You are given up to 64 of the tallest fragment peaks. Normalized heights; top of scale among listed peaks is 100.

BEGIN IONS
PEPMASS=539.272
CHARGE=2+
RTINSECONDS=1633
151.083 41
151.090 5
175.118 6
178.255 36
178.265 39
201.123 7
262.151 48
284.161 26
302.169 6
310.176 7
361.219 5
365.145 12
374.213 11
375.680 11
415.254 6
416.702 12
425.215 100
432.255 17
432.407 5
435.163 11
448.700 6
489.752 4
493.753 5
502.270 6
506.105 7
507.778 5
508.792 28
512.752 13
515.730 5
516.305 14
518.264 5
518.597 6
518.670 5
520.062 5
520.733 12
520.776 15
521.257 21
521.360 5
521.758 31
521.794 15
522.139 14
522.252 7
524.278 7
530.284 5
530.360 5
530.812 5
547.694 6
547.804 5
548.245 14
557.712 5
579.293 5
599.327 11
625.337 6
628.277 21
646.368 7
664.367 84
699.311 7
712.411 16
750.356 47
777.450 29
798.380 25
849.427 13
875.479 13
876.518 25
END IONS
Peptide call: EVVGNM[Oxidation]AVSR, confident, 99%
Chemical formula: C43H76N14O16S; Share of listed intensity explained: 33%; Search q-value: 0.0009; Organism: Homo sapiens
Explained peaks: [(175.118, "y1"), (201.123, "a2"), (262.151, "y2"), (310.176, "b3-H2O"), (361.219, "y3"), (375.680, "y7^2"), (416.702, "y8-NH3^2"), (425.215, "y8^2"), (432.255, "y4"), (579.293, "y5"), (628.277, "b6-H2O"), (699.311, "b7-H2O"), (750.356, "y7"), (798.380, "b8-H2O"), (849.427, "y8")]

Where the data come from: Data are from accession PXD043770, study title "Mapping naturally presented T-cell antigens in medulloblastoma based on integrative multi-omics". Sample source (organism): Homo sapiens. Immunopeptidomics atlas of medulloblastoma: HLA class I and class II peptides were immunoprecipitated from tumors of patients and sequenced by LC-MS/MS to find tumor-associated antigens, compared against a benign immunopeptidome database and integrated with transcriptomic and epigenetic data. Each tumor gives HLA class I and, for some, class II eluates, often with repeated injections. Sample conditions: material: brain tumor tissue; clinical group: medulloblastoma; extract: HLA class I immunoprecipitation (W6/32). The samples were not digested with a protease. Instrument and fragmentation method: Orbitrap Fusion Lumos, CID.